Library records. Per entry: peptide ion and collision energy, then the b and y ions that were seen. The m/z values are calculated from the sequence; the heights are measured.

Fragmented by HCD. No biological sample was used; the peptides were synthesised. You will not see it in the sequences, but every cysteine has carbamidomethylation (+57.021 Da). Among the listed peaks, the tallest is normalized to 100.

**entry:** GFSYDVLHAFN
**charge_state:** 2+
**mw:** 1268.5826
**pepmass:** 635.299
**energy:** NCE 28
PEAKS
133.061: 31 (y1)
205.097: 100 (b2)
280.129: 6 (y2)
292.129: 55 (b3)
351.166: 3 (y3)
455.193: 2 (b4)
460.219: 3 (b8^2+)
488.225: 44 (y4)
489.738: 4 (y8^2+)
495.738: 2 (b9^2+)
533.254: 6 (y9^2+)
570.219: 5 (b5)
601.309: 29 (y5)
606.788: 1 (y10^2+)
669.288: 4 (b6)
700.378: 23 (y6)
782.372: 2 (b7)
815.405: 62 (y7)
919.431: 5 (b8)
978.468: 36 (y8)
990.468: 21 (b9)
1065.500: 79 (y9)
1137.536: 16 (b10)

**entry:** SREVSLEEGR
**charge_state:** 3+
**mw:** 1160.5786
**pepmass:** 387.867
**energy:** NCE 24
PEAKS
175.119: 6 (y1)
232.140: 25 (y2)
244.140: 2 (b2)
280.145: 9 (b5^2+)
302.158: 6 (y5^2+)
361.183: 57 (y3)
373.183: 10 (b3)
472.251: 13 (b4)
490.226: 100 (y4)
559.283: 69 (b5)
603.310: 18 (y5)
672.367: 29 (b6)
690.342: 6 (y6)
801.410: 5 (b7)

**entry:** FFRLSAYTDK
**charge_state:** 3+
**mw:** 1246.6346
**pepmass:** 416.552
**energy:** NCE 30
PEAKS
147.113: 31 (y1)
262.140: 31 (y2)
263.629: 3 (y4^2+)
295.144: 1 (b2)
326.184: 2 (b5^2+)
363.187: 33 (y3)
451.245: 11 (b3)
477.256: 25 (y8^2+)
526.251: 23 (y4)
550.790: 100 (y9^2+)
564.329: 5 (b4)
597.288: 9 (y5)
651.361: 10 (b5)
684.320: 6 (y6)
722.398: 15 (b6)
797.404: 3 (y7)
885.462: 2 (b7)

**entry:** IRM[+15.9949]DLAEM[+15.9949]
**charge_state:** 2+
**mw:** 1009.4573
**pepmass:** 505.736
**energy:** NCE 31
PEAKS
166.053: 100 (y1)
266.631: 2 (b4^2+)
270.192: 3 (b2)
295.096: 17 (y2)
323.173: 3 (b5^2+)
358.692: 3 (b6^2+)
366.133: 9 (y3)
417.228: 2 (b3)
532.255: 23 (b4)
645.339: 32 (b5)
716.376: 68 (b6)
845.419: 61 (b7)
897.380: 3 (y7)

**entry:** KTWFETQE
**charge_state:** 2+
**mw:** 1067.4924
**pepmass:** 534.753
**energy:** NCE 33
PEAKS
148.060: 100 (y1)
230.150: 24 (b2)
276.119: 20 (y2)
377.167: 16 (y3)
416.229: 26 (b3)
563.298: 41 (b4)
692.340: 60 (b5)
793.388: 30 (b6)
921.446: 15 (b7)

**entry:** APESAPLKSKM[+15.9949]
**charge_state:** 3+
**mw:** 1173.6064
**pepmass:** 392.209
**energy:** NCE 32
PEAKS
166.053: 35 (y1)
169.097: 17 (b2)
255.141: 6 (y4^2+)
294.148: 19 (y2)
298.140: 3 (b3)
360.210: 100 (y6^2+)
381.180: 60 (y3)
385.172: 79 (b4)
395.728: 16 (y7^2+)
439.244: 18 (y8^2+)
456.209: 3 (b5)
503.766: 23 (y9^2+)
509.275: 76 (y4)
552.292: 10 (y10^2+)
622.359: 31 (y5)
719.412: 88 (y6)
790.449: 12 (y7)
877.481: 14 (y8)
1006.524: 5 (y9)

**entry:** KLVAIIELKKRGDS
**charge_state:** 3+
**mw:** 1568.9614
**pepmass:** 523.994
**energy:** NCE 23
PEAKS
106.050: 8 (y1)
242.186: 11 (b2)
281.651: 2 (y5^2+)
341.255: 3 (b3)
345.698: 2 (y6^2+)
402.240: 29 (y7^2+)
412.292: 2 (b4)
434.199: 2 (y4)
466.762: 2 (y8^2+)
523.304: 18 (y9^2+)
525.376: 2 (b5)
562.294: 6 (y5)
579.846: 6 (y10^2+)
615.364: 25 (y11^2+)
638.460: 2 (b6)
664.898: 86 (y12^2+)
690.389: 3 (y6)
721.440: 100 (y13^2+)
767.503: 8 (b7)
880.587: 2 (b8)

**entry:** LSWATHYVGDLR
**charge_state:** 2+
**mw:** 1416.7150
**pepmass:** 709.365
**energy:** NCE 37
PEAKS
175.119: 17 (y1)
201.123: 2 (b2)
288.203: 100 (y2)
387.203: 2 (b3)
430.225: 5 (y7^2+)
460.251: 7 (y4)
480.749: 1 (y8^2+)
516.267: 6 (y9^2+)
559.320: 13 (y5)
696.346: 2 (b6)
722.383: 29 (y6)
859.442: 22 (y7)
960.490: 17 (y8)
1031.527: 15 (y9)
1217.606: 3 (y10)
1304.638: 1 (y11)